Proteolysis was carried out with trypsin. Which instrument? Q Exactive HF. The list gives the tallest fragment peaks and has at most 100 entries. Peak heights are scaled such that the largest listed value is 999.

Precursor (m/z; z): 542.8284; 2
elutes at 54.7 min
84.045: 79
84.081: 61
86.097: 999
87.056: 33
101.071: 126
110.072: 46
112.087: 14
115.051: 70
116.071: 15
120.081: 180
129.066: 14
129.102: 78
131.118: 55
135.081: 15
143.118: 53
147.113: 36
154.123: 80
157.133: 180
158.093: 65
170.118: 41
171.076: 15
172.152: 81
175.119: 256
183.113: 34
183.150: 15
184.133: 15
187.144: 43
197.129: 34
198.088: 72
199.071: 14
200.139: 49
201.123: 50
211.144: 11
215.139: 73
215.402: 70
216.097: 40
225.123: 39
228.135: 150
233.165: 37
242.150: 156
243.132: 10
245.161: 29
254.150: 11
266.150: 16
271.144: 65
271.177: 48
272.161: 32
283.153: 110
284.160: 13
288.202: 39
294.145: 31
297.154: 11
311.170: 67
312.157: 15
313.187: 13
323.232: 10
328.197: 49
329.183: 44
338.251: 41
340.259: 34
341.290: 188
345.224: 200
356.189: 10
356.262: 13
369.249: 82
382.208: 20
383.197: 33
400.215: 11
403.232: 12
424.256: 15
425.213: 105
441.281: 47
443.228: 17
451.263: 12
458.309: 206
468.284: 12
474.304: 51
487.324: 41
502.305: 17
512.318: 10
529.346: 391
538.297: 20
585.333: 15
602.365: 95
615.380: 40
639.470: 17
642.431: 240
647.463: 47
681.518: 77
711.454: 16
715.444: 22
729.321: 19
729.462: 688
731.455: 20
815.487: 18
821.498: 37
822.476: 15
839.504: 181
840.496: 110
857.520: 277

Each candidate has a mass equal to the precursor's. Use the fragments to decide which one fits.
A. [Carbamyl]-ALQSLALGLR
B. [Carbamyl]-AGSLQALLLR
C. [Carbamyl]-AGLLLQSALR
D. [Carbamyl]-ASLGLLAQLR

Option A.

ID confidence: 0.85
Peak assignments: y1 175.119 | y2 288.202 | y3 345.224 | y4 458.309 | y5 529.346 | y6 642.431 | y7 729.462 | y8 857.520 | b1 115.051 | b2 228.135 | b3 356.189 | b4 443.228 | y1-NH3 158.093 | y2-NH3 271.177 | y4-NH3 441.281 | y5-NH3 512.318 | y7-H2O 711.454 | y8-H2O 839.504 | y8-NH3 840.496 | b4-H2O 425.213 | b5-H2O 538.297 | a1 87.056 | a2 200.139 | a3 328.197 | internal-SL-H2O 183.113 | internal-QS-H2O 198.088 | internal-SL 201.123 | internal-QS 216.097 | internal-LQ 242.150 | internal-SLA-H2O 254.150 | internal-SLA 272.161 | internal-LQS-H2O 311.170 | internal-LQS 329.183 | immonium Q-NH3 84.045 | immonium L/I 86.097 | immonium Q 101.071 | immonium R-NH3 112.087